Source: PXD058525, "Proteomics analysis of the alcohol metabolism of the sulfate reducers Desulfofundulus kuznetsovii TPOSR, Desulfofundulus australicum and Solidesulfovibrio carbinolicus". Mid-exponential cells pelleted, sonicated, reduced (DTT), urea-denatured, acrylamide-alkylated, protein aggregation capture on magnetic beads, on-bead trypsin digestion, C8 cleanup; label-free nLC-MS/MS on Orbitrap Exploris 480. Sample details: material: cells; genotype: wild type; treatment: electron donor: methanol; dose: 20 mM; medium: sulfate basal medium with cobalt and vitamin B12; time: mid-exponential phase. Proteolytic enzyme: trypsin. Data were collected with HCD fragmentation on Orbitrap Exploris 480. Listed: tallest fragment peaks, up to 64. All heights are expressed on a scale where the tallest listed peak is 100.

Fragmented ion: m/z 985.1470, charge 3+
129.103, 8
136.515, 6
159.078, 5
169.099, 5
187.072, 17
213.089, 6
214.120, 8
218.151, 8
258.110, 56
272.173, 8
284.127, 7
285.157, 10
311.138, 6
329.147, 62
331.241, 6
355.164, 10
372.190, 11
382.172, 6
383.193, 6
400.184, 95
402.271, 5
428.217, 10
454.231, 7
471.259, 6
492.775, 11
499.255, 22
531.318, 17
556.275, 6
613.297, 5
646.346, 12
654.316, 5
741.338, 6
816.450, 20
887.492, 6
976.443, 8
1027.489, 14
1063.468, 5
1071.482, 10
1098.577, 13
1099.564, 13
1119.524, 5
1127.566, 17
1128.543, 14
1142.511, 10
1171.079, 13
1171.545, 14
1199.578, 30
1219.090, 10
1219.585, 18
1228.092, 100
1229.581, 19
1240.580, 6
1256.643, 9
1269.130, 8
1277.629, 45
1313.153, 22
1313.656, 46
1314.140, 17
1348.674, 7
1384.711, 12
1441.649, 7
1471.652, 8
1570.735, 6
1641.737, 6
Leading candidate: DAAAAVGGSGGGRPDMAQAGGTNPAGIDEALAK (confidence 99%)
Modifications: none
Molecular formula: C120H197N39O46S
Calculated mass: 2952.3996 Da
Backbone bonds with an ion: 22 of 32
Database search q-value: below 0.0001
Observed mass: 2952.419 Da
Stretches of unproven order: D1-A2, G10-R13, P14-A17, G21-T22, G26-I27, A32-K33
Assigned peaks:
218.151 y2
331.241 y3
402.271 y4
531.318 y5
646.346 y6
816.450 y8
887.492 y9
492.775 y10^2+
1098.577 y11
1256.643 y13
1313.656 y14
1384.711 y15
1127.566 y24^2+
1171.079 y25^2+
1199.578 y26^2+
1228.092 y27^2+
1277.629 y28^2+
1313.153 y29^2+
1348.674 y30^2+
187.072 b2
258.110 b3
329.147 b4
400.184 b5
499.255 b6
556.275 b7
613.297 b8
1027.489 b13
1441.649 b17
129.103 y1-H2O
1219.090 y27-H2O^2+
1219.585 y27-NH3^2+
1269.130 y28-NH3^2+
311.138 b4-H2O
382.172 b5-H2O
976.443 b23-H2O^2+
159.078 a2
372.190 a5
471.259 a6
169.099 int(PA)
213.089 int(PD)
214.120 int(AAA)
285.157 int(AAAA)
454.231 int(PAGID)